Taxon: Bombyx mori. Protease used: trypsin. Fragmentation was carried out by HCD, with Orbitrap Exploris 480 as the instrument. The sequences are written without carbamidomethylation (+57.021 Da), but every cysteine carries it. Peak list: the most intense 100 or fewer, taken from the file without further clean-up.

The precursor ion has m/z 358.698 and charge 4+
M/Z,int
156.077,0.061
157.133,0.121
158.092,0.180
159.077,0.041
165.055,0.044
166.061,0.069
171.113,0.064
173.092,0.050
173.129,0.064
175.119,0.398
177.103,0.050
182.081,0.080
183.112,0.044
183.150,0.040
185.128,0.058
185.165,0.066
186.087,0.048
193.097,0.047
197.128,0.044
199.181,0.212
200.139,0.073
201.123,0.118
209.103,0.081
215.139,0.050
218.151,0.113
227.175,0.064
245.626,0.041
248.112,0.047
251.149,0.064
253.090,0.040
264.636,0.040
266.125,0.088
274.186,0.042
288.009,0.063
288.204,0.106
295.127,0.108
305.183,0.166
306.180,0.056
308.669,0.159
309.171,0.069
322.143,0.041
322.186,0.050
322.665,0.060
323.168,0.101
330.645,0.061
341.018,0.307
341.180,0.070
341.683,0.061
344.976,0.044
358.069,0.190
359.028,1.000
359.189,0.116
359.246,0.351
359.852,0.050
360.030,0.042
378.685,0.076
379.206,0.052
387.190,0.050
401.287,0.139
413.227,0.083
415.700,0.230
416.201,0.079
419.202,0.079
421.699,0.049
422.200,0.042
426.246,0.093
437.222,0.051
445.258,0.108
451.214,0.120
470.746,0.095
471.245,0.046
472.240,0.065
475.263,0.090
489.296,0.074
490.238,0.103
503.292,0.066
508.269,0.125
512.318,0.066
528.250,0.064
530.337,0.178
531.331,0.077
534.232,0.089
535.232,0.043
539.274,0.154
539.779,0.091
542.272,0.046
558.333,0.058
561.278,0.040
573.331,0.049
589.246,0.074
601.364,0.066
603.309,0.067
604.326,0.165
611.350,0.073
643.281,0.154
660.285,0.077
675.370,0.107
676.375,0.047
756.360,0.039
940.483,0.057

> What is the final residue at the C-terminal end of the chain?
Lysine, K.

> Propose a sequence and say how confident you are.
LGAIHGAHADAISAK [0.99]

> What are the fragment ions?
171.113 b2, 200.139 y2-H2O, 201.123 y2-NH3, 218.151 y2, 305.183 y3, 379.206 b8++, 470.746 y10++, 471.245 y10++ M+1, 472.240 b10++, 489.296 y5, 539.274 y11++, 539.779 y11++ M+1, 604.326 y6, 675.370 y7, 676.375 y7 M+1, 940.483 y10

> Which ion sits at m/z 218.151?
Ion y2 is the peak at m/z 218.151: the last 2 residues (AK), charge 1+.

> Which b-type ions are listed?
b2, b8 and b10.

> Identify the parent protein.
Spectrin alpha chain (A0A8R2C711), residues 325 to 339 (other genes whose proteins hold it: 4).